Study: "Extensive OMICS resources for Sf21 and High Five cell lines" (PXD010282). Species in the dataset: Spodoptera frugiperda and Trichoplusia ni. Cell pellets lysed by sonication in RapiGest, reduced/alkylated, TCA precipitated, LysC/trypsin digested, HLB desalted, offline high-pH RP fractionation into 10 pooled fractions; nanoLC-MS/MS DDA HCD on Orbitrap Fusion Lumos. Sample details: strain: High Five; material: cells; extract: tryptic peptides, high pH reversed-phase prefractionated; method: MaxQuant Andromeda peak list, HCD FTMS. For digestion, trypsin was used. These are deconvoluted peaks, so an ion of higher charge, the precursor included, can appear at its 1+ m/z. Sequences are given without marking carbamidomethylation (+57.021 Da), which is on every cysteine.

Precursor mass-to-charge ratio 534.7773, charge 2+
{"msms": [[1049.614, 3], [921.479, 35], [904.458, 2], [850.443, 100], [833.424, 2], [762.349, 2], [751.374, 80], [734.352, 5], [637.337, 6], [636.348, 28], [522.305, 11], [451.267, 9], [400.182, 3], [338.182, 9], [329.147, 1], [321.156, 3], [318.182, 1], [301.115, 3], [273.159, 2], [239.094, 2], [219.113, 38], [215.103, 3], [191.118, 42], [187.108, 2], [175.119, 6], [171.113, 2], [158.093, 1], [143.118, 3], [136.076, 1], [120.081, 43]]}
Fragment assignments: 175.119 -> y1 +R, 338.182 -> y2 +Y, 451.267 -> y3 +I, 522.305 -> y4 +A, 636.348 -> y5 +N, 751.374 -> y6 +D, 850.443 -> y7 +V, 921.479 -> y8 +A, 219.113 -> b2 +FA, 318.182 -> b3 +V, 158.093 -> y1-NH3, 321.156 -> y2-NH3, 734.352 -> y6-NH3, 833.424 -> y7-NH3, 904.458 -> y8-NH3, 191.118 -> a2, 143.118 -> int AV-CO, 171.113 -> int AV, 187.108 -> int VD-CO, 215.103 -> int VD, 301.115 -> int DNA, 329.147 -> int VDN, 400.182 -> int AVDN, 120.081 -> immonium F, 136.076 -> immonium Y
Match: FAVDNAIYR - high
Modified residues: none; Molecular formula: C49H73N13O14; Monoisotopic mass: 1067.5400 Da; Explained intensity: 97%; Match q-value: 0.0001; Precursor neutral mass: 1067.540 Da; Stretches of unproven order: none